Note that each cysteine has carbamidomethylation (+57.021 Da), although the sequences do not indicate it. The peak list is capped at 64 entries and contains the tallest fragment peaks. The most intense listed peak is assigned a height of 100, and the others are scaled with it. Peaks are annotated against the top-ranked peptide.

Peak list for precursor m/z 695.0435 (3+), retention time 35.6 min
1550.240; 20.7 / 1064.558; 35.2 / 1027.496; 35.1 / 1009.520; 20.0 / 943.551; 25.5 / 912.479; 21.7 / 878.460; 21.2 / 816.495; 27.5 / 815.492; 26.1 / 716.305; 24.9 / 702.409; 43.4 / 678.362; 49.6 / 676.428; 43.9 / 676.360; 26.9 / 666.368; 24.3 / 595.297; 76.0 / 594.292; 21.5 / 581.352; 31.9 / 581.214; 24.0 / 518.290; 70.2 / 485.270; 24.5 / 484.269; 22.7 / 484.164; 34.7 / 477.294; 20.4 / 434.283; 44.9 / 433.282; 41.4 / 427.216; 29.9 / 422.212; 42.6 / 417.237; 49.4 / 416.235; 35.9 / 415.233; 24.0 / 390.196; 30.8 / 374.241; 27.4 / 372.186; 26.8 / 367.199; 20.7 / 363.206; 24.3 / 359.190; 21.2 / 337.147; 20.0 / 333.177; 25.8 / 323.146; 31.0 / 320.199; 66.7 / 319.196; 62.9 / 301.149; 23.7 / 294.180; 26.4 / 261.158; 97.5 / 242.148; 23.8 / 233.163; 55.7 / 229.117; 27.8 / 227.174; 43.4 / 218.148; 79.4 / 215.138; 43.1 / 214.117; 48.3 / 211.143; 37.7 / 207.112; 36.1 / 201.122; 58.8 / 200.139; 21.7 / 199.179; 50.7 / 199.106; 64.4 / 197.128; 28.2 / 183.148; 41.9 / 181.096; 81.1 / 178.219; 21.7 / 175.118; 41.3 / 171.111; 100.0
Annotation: 171.111: a2, 181.096: b2-18, 199.106: b2, 200.139: y2-18, 201.122: y2-17, 218.148: y2, 294.180: b3-18, 301.149: KGD internal, 333.177: y3, 372.186: y4-18, 390.196: y4, 427.216: b4, 518.290: y5, 702.409: y7, 815.492: y8, 816.495: y8 13C, 943.551: y9, 1027.496: b9
Sequence: [Delta:H(2)C(2)]-ATIDLDDKELQIAIKGDAK 0.85; alternatively another sequence or form 0.15
Mods: an acetaldehyde adduct on the N-terminus
Theoretical neutral mass: 2082.1208 Da
Cleavages seen: 10 of 18
Protein match: Outer membrane transport energization protein ExbD (Fjoh_0492, A5FMP3)
Protein positions: 158-176
Stretches of unproven order: A1-T2, I3-D4, L5-E9, A13-I14, A18-K19

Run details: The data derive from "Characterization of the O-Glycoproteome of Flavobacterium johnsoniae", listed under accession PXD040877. The sample originates from Flavobacterium johnsoniae UW101. Sample conditions: strain: UW101; material: soluble fraction; extract: SDS-PAGE gel bands, trypsin digest. Digestion: trypsin. Instrument for these spectra: Orbitrap Fusion Lumos.